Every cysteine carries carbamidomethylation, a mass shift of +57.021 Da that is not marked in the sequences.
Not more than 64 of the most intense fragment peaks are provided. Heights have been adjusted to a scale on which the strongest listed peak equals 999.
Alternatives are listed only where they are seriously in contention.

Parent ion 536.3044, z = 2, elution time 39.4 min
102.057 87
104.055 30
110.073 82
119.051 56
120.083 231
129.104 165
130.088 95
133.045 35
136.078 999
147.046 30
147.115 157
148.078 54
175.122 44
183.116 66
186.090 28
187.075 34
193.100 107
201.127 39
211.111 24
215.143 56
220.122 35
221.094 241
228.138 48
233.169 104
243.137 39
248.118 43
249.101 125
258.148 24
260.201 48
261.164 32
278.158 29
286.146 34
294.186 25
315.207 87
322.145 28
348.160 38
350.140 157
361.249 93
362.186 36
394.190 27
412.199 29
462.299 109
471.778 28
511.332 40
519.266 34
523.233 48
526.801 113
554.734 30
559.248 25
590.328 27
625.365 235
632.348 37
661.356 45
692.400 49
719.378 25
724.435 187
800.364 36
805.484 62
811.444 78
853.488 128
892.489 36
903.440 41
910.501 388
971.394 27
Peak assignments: y1+ 147.115, y3+ 315.207, y5+ 511.332, y8+ 811.444, b2+ 261.164, y1-H2O+ 129.104, y1-NH3+ 130.088, y2-NH3+ 201.127, a2+ 233.169, Imm-F 120.083
Sequences that fit:
1) FLGQDPVPAK | 0.50

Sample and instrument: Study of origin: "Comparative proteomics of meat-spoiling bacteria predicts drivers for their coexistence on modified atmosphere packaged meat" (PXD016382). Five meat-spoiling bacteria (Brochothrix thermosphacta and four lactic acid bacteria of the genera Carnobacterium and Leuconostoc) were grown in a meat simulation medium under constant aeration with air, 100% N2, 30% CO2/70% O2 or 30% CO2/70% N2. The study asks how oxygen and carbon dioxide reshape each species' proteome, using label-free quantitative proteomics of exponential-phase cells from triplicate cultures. Sample details: material: bacterial cells; medium: meat simulation medium; time: exponential growth phase. The enzyme used for digestion was trypsin. Mass spectrometer: Q Exactive HF-X. Fragmentation method: HCD.